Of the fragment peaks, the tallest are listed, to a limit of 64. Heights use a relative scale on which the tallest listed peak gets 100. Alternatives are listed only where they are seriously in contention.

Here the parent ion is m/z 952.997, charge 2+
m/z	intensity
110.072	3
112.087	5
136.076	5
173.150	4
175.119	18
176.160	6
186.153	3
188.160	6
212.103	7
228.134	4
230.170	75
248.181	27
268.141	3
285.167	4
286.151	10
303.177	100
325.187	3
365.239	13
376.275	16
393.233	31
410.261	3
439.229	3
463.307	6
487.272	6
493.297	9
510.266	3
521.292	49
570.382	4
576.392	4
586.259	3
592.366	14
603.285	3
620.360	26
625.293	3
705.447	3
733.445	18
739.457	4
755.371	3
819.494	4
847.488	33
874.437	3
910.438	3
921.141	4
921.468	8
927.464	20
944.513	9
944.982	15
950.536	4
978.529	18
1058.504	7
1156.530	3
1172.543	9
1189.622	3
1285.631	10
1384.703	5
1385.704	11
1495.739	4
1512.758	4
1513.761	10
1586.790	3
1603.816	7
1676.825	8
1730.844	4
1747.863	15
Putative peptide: (+229.16)-YQVLNMPNLNADQR
Estimated probability: 99%
Molecular formula: C79[13C]4H134N23[15N]O25S; Calculated mass: 1903.9777 Da; Matched intensity: 73%; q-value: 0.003; Neutral mass: 1903.979 Da; Stretches of unproven order: P7-N8, N10-D12
Fragment matches: 303.177 (y2); 230.170 (tag ion); 521.292 (b2); 847.488 (b5); 393.233 (b1); 620.360 (b3); 927.464 (y8); 733.445 (b4); 978.529 (b6); 175.119 (y1); 592.366 (a3); 365.239 (a1); 286.151 (y2-NH3); 1285.631 (y11); 1172.543 (y10); 493.297 (a2); 212.103 (PN internal); 1058.504 (y9); 136.076 (Y immonium); 112.087 (R-NH3 immonium); 1384.703 (y12); 285.167 (y2-H2O); 1512.758 (y13); 950.536 (a6); 228.134 (QV internal); 1495.739 (y13-NH3); 819.494 (a5); 1189.622 (b8); 586.259 (y5-NH3); 439.229 (PNLN internal); 603.285 (y5); 910.438 (y8-NH3); 625.293 (PNLNAD internal); 325.187 (PNL internal); 705.447 (a4); 510.266 (PNLNA internal)

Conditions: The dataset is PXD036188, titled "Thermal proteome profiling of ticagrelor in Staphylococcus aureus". The material is from Staphylococcus aureus. Sample details: tmt mix: ticagrelor doses and temperatures (2D thermal proteome profiling). Digestion of the proteins employed trypsin. Acquisition was done on Q Exactive.